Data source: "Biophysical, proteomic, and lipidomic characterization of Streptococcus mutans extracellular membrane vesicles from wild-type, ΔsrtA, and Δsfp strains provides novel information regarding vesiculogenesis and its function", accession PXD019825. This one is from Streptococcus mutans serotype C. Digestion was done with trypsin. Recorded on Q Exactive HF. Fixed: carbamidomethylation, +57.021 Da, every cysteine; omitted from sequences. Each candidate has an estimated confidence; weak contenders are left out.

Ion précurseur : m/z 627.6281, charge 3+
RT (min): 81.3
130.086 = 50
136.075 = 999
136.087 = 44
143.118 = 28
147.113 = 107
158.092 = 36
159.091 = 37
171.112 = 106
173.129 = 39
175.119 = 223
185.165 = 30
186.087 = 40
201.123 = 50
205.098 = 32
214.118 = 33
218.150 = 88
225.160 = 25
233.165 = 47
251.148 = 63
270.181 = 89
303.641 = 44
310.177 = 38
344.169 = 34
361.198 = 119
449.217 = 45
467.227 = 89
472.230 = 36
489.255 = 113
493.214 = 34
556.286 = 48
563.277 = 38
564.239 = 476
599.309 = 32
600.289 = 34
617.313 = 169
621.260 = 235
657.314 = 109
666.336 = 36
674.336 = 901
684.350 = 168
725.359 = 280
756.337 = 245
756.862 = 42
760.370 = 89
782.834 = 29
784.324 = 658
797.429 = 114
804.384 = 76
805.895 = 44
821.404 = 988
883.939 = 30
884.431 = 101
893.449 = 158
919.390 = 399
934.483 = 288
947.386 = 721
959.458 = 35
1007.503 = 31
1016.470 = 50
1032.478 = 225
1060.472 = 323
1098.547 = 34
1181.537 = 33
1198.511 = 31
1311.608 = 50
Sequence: RYEN(deam)GYYLFGQQWR, confident, 99%
Formula: C88H117N23O24; Calculated monoisotopic mass: 1879.8642 Da; Mass error: -0.9 ppm; Share of listed intensity explained: 73%; Backbone bonds with an ion: 11 of 13; From protein: Glucosyltransferase-SI (gtfC, P13470); Residues: 1177-1190; Species: Streptococcus mutans; Neutral mass: 1879.862 Da
Peak annotations: 175.119 y1 +R; 361.198 y2 +W; 489.255 y3 +Q; 617.313 y4 +Q; 674.336 y5 +G; 821.404 y6 +F; 934.483 y7 +L; 449.217 b3 +RYE; 564.239 b4 +N(deam); 621.260 b5 +G; 784.324 b6 +Y; 947.386 b7 +Y; 1060.472 b8 +L; 158.092 y1-NH3; 344.169 y2-NH3; 472.230 y3-NH3; 600.289 y4-NH3; 657.314 y5-NH3; 804.384 y6-NH3; 919.390 a7; 1032.478 a8; 186.087 int(GQ); 205.098 int(FG); 136.075 immonium Y; 159.091 immonium W